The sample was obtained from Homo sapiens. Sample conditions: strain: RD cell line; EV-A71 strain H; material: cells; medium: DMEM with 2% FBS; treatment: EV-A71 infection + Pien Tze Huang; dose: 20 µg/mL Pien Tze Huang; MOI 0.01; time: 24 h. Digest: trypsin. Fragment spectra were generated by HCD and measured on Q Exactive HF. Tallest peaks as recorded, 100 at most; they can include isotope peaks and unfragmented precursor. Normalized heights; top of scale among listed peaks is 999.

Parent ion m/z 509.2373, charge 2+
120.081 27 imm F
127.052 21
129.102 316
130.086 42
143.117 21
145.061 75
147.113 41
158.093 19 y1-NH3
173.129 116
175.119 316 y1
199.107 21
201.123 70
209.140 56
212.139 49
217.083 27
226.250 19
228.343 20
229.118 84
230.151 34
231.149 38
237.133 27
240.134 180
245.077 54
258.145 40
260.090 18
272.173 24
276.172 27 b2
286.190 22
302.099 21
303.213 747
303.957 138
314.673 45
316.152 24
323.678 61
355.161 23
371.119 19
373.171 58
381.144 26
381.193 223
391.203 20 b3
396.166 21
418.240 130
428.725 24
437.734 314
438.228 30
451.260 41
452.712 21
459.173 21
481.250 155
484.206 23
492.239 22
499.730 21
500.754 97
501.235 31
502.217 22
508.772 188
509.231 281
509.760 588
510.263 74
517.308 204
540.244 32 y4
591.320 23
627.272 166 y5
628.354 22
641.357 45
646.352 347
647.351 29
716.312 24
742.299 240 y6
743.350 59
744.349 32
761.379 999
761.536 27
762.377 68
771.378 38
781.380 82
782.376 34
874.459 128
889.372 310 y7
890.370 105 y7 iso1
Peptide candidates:
  KFDSSYDR (confident)
Mods: none | Calculated mass: 1016.4563 Da | Explained intensity: 15% | Backbone bonds with an ion: 5 of 7 | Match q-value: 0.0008
Another precursor seems to contribute: GSIDEVDKR [z=2] - b2 145.061, b3 258.145, y2 303.213, b4 373.171, y3 418.240, b5 502.217, y4 517.308, y5 646.352, b7 716.312, y6 761.379